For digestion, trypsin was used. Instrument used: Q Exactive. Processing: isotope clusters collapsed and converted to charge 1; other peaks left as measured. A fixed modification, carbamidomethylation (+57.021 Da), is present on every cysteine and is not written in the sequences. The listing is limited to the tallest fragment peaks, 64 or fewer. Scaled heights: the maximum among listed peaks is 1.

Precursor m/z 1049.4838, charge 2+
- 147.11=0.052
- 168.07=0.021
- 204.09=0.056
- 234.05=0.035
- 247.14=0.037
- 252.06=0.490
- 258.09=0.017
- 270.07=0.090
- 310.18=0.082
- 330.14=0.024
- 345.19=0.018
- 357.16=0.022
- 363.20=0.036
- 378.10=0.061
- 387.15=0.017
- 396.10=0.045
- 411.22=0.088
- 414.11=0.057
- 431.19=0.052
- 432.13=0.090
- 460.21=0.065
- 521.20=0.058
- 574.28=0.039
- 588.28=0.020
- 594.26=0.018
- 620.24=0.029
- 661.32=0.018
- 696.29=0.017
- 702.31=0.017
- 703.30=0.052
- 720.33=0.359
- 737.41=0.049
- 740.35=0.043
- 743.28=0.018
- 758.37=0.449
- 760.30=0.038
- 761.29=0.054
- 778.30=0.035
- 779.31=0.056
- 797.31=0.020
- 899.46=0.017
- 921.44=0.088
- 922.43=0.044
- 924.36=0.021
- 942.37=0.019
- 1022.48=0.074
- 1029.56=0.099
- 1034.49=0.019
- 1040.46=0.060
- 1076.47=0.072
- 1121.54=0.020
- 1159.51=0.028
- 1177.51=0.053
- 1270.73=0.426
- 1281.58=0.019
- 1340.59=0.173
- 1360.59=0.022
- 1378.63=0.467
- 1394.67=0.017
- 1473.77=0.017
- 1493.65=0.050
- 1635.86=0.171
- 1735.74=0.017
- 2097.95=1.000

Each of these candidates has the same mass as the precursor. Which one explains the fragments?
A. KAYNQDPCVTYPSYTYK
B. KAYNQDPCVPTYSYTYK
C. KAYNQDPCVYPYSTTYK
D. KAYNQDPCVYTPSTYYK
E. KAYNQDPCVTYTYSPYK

A
Matched b and y fragment ions: 18 for A, 14 for B, 12 for C, 15 for D and 15 for E.

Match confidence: 99%
Fragment ions: y(1) at 147.11, int. PC at 258.09, y(2) at 310.18, b(3)-H2O at 345.19, int. PCV at 357.16, b(3) at 363.20, y(3) at 411.22, b(4)-NH3 at 460.21, int. YNQD at 521.20, y(4) at 574.28, b(5)-NH3 at 588.28, y(5) at 661.32, b(6)-H2O at 702.31, b(6)-NH3 at 703.30, b(6) at 720.33, y(6)-H2O at 740.35, y(6) at 758.37, y(7) at 921.44, y(8) at 1022.48, parent-H2O++ at 1040.46, b(9) at 1076.47, y(9) at 1121.54, b(10)-H2O at 1159.51, b(10) at 1177.51, y(10) at 1281.58, b(11) at 1340.59, y(11) at 1378.63, y(12) at 1493.65, y(14) at 1735.74, parent at 2097.95